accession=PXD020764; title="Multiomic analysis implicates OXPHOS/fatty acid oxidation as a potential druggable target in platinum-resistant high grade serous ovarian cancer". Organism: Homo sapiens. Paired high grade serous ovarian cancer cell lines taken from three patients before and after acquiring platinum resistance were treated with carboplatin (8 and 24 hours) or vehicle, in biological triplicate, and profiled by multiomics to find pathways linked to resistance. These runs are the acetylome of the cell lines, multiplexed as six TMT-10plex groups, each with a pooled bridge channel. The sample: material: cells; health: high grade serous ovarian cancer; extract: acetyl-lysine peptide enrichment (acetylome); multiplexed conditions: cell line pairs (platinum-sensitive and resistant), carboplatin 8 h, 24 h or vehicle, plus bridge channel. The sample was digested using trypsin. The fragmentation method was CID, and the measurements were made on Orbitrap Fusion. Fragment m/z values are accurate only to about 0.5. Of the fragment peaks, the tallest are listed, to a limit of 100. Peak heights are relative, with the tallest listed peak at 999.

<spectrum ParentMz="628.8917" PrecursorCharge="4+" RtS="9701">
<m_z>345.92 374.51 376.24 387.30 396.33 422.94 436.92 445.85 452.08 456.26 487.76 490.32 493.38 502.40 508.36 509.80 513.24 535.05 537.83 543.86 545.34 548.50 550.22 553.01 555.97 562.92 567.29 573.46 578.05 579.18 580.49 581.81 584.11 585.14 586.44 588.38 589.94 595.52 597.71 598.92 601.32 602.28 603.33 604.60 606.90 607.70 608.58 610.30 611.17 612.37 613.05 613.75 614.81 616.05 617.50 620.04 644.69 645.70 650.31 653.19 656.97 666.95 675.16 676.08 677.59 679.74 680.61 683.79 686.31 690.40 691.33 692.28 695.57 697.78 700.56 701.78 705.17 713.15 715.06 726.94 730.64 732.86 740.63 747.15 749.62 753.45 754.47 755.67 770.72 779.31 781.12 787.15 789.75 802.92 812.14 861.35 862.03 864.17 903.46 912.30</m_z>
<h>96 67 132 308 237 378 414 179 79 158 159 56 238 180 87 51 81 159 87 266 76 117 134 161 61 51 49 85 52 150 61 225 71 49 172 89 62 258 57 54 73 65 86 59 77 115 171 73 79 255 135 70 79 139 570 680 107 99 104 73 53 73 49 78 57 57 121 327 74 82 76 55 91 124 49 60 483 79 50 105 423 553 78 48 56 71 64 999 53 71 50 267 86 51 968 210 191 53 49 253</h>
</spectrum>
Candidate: (tmt)-LIPHTVLTFVFLEQLRK(tmt)
Chance of being right: 0.99
Next best: none found
Elemental formula: C115[13C]8H200N26[15N]2O27
Monoisotopic mass: 2511.5347 Da
Intensity explained: 29%
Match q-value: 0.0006
Protein: Mitochondrial dicarboxylate carrier (SLC25A10, Q9UBX3)
Precursor neutral mass: 2511.538 Da
Ion assignments: b4++ at 345.92; y1+ at 376.24; b5++ at 396.33; b6++ at 445.85; b2+ at 456.26; b7++ at 502.40; b8++ at 553.01; b9-H2O++ at 617.50; b4+ at 690.40; y9++ at 705.17; y10++ at 755.67; y11++ at 812.14; y13++ at 912.30